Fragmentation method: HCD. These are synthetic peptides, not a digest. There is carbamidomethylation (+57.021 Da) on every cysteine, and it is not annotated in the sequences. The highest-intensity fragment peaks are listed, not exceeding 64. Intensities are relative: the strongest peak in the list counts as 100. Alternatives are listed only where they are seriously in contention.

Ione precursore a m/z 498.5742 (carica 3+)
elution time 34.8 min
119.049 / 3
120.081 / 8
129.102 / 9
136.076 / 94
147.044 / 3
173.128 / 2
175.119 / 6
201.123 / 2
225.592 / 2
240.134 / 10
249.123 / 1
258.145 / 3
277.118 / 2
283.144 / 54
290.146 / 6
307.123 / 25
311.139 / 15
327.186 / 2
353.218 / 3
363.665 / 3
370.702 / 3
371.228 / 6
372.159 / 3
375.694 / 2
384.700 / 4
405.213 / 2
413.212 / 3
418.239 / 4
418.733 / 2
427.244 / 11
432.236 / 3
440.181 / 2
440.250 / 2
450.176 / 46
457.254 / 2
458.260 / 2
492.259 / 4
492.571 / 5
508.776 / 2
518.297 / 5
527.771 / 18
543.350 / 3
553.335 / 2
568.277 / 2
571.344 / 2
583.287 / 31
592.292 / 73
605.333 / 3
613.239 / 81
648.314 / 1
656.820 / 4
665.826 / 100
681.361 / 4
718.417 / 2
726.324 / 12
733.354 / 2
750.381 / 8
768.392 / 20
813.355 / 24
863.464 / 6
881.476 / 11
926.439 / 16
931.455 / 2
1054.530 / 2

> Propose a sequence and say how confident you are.
1. YFEKLSIYCDR, probability 0.99

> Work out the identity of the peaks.
175.119 -> y1 | 290.146 -> y2 | 450.176 -> y3 | 225.592 -> y3^2 | 613.239 -> y4 | 307.123 -> y4^2 | 726.324 -> y5 | 363.665 -> y5^2 | 813.355 -> y6 | 926.439 -> y7 | 1054.530 -> y8 | 527.771 -> y8^2 | 592.292 -> y9^2 | 665.826 -> y10^2 | 311.139 -> b2 | 440.181 -> b3 | 568.277 -> b4 | 681.361 -> b5 | 768.392 -> b6 | 384.700 -> b6^2 | 881.476 -> b7 | 583.287 -> y9-H2O^2 | 656.820 -> y10-H2O^2 | 750.381 -> b6-H2O | 375.694 -> b6-H2O^2 | 863.464 -> b7-H2O | 432.236 -> b7-H2O^2 | 283.144 -> a2 | 492.571 -> p-H2O^3 | 173.128 -> internal LS-CO | 201.123 -> internal LS | 240.134 -> internal EK-H2O | 249.123 -> internal FE-CO | 258.145 -> internal EK | 277.118 -> internal FE | 353.218 -> internal EKL-H2O | 371.228 -> internal EKL | 405.213 -> internal FEK | 458.260 -> internal EKLS | 518.297 -> internal FEKL | 120.081 -> immonium F | 136.076 -> immonium Y

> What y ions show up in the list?
y1, y2, y3, y4, y5, y6, y7, y8, y9 and y10.

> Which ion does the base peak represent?
Ion: y10^2. m/z: 665.826. Corresponds to the last 10 residues (FEKLSIYCDR), charge 2+.